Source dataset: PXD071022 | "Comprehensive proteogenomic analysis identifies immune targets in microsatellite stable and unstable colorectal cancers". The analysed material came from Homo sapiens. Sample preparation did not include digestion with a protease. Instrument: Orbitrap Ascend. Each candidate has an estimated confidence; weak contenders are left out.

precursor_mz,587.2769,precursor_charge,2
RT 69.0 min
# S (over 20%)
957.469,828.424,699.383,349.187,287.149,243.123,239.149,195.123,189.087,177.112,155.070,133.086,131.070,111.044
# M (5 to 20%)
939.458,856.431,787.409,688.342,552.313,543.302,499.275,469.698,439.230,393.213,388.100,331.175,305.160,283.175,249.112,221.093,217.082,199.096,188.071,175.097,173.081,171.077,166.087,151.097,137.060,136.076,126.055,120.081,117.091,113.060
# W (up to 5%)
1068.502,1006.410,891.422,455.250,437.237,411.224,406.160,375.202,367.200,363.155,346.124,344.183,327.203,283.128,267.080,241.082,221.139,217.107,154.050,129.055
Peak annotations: 283.128 -> y2 +TY | 439.230 -> y3 +R | 552.313 -> y4 +L | 699.383 -> y5 +F | 828.424 -> y6 +E | 957.469 -> y7 +E | 217.082 -> b2 +SE | 346.124 -> b3 +E | 891.422 -> b7 | 939.458 -> y7-H2O | 1068.502 -> y8-H2O | 189.087 -> a2 | 406.160 -> internal-EEF | 120.081 -> imm. F | 136.076 -> imm. Y
ID: SEEEFLRTY, probability 99%
PTMs: none | Elemental formula: C52H76N12O19 | Error: +3.6 ppm | Protein match: Beta-catenin-interacting protein 1 (CTNNBIP1, Q9NSA3) | Protein positions: 36-44 | Measured neutral mass: 1172.539 Da | Order not fixed by the main ion series: S1-E2, T8-Y9